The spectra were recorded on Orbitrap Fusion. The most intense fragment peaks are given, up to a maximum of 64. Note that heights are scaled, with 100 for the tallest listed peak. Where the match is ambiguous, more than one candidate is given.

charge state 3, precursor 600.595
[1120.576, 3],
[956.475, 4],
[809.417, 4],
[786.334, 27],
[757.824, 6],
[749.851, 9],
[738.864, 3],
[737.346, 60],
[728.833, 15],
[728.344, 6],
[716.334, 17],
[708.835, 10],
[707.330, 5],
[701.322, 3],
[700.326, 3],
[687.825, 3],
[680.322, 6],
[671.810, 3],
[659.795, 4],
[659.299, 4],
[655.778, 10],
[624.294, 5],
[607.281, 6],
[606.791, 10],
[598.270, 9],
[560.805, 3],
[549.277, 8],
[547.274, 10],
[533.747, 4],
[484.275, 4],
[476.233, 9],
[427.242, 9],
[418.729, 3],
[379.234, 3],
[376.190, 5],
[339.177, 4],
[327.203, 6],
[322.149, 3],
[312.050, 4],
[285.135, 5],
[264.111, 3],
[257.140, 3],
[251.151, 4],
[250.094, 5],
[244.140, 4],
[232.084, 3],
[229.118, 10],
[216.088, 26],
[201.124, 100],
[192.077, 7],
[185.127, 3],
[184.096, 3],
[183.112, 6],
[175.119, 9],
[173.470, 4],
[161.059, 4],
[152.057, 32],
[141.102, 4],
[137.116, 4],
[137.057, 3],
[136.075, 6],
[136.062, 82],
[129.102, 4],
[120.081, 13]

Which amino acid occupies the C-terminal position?
Arginine [R].

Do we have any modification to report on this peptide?
Yes, namely phosphorylation on S14.

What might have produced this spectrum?
DLGGFDEDAEPRRS(ph)R [high]

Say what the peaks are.
120.081  immonium F
175.119  y1
201.124  a2
229.118  b2
244.140  y2-H3PO4
327.203  y5-H3PO4^2+
376.190  y5^2+
427.242  y7-H3PO4^2+
476.233  y7^2+
533.747  y8^2+
549.277  y9-H3PO4^2+
598.270  y9^2+
606.791  y10-H3PO4^2+
655.778  y10^2+
680.322  y11-H3PO4^2+
708.835  y12-H3PO4^2+
737.346  y13-H3PO4^2+
757.824  y12^2+
786.334  y13^2+

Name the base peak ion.
m/z 201.124 is due to a2, that is, the first 2 residues (DL), charge 1+, minus CO.

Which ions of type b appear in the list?
b2.

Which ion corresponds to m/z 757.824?
m/z 757.824 is identified as y12^2+, representing the last 12 residues (GFDEDAEPRRSR), charge 2+.